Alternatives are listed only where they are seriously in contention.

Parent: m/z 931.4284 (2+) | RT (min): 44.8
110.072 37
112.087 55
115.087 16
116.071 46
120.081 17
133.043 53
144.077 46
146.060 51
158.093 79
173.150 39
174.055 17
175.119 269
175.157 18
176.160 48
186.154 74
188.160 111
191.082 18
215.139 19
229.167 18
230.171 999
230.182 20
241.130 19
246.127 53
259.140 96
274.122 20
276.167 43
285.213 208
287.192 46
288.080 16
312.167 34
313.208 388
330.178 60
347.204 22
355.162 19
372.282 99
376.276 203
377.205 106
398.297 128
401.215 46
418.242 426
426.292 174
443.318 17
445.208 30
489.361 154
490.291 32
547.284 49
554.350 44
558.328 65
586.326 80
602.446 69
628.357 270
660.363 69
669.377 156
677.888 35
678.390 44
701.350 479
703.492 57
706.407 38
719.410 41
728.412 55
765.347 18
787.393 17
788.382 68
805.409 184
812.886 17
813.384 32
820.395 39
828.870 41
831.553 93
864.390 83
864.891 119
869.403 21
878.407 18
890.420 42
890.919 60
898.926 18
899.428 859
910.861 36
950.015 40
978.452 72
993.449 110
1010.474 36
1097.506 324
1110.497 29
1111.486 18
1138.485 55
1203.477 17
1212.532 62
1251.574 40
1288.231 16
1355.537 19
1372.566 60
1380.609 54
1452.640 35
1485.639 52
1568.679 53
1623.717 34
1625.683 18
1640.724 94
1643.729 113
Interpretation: [TMT6plex]-M[Oxidation]LC[Carbamidomethyl]DSW[Trp->Kynurenin]C[Carbamidomethyl]IEAATR, 90%
Modified residues: a TMT 6/10/11-plex tag on the N-terminus, oxidation on M1, carbamidomethylation on C3, oxidation to kynurenine on W6 and carbamidomethylation on C7; Chemical formula: C73[13C]4H125N20[15N]O26S3; Theoretical neutral mass: 1860.8371 Da; Mass error: +2.7 ppm; Matched intensity: 55%; Protein match: Very long-chain specific acyl-CoA dehydrogenase, mitochondrial (Acadvl, P50544); Residues: 602-614; Protein's organism: Mus musculus; Observed mass: 1860.842 Da
Assigned peaks: imm R-17 = 112.087, imm C(cam) = 133.043, y1-17 = 158.093, y1 = 175.119, whole tag = 230.171, y2-17 = 259.140, y2 = 276.167, y3-17 = 330.178, y3 = 347.204, b1 = 377.205, y4-17 = 401.215, y4 = 418.242, b2-64 = 426.292, b2 = 490.291, y5 = 547.284, b3-64 = 586.326, y6 = 660.363, b4-64 = 701.350, b4 = 765.347, b5-64 = 788.382, y7 = 820.395, precursor-64^2+ = 899.428, b6-64 = 978.452, y8-17 = 993.449, y8 = 1010.474, y9 = 1097.506, b7-64 = 1138.485, y10 = 1212.532, b8-64 = 1251.574, y11-17 = 1355.537, y11 = 1372.566, b9-64 = 1380.609, y12 = 1485.639, b11-18 = 1568.679

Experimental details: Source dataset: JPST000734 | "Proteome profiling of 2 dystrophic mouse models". Species sampled: Mus musculus. Conditions of this sample: strain: C57BL/6 background; material: tibialis anterior muscle; health: mixed: healthy and Duchenne muscular dystrophy models; multiplexed genotypes: wild type, mdx, mdx52 (3 mice each); fraction: IEF fraction 37. The protease here was trypsin. The fragmentation method was HCD, and the measurements were made on Q Exactive.